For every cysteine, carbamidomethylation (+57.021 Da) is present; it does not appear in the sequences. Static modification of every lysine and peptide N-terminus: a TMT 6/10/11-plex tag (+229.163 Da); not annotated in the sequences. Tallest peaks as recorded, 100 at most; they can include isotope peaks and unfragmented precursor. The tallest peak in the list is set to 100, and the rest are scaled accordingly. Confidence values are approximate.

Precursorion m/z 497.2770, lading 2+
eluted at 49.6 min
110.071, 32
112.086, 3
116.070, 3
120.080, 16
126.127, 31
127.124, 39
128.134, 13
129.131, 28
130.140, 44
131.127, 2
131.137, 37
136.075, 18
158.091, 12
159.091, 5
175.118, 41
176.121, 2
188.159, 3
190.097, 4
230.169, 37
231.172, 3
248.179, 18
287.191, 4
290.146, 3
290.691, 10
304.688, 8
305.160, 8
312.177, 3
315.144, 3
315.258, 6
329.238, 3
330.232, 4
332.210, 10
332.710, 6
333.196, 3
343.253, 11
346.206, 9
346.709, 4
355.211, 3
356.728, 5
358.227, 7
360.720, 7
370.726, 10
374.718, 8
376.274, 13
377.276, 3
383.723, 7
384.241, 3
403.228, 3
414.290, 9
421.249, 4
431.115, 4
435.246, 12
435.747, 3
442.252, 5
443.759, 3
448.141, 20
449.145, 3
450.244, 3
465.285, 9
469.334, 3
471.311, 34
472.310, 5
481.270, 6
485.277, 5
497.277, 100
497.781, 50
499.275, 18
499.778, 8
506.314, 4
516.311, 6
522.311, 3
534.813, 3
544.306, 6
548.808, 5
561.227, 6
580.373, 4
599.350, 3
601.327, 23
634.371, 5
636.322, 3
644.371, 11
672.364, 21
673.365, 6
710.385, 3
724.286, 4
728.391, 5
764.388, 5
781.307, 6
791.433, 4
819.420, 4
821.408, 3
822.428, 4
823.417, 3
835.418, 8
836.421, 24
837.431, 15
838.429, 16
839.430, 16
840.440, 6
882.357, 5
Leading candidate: GAWGAFR - 98%
Monoisotopic mass: 992.5395 Da | Intensity explained: 52% | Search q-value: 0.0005 | Observed mass: 992.539 Da | Peptide ends: one end was not made by the enzyme | Order taken from the database: none
Peak identities: y1 +R at 175.118, y4 +GAF at 450.244, y5 +W at 636.322, b1 +G at 287.191, b2 +A at 358.227, b3 +W at 544.306, b4 +G at 601.327, b5 +A at 672.364, y1-NH3 at 158.091, y2-NH3 at 305.160, a2 at 330.232, a3 at 516.311, a5 at 644.371, prec(2+) at 497.277, int AWG at 315.144, immonium R-NH3 at 112.086, immonium F at 120.080, immonium W at 159.091, intact tag at 230.169, reporter at 126.127, reporter at 127.124, reporter at 128.134, reporter at 129.131, reporter at 130.140, reporter at 131.137, y1 iso1 at 176.121, intact tag iso1 at 231.172, prec(2+) iso1 at 497.781, b5 iso1 at 673.365

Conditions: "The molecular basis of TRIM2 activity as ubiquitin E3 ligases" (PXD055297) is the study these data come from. The study covers Homo sapiens and Mus musculus. Recorded for this sample: method: TMT isobaric labelling, high pH reversed-phase fractionation, nanoLC-MS/MS DDA; fraction: fraction 3. Digestion enzyme: trypsin. The fragmentation method was HCD.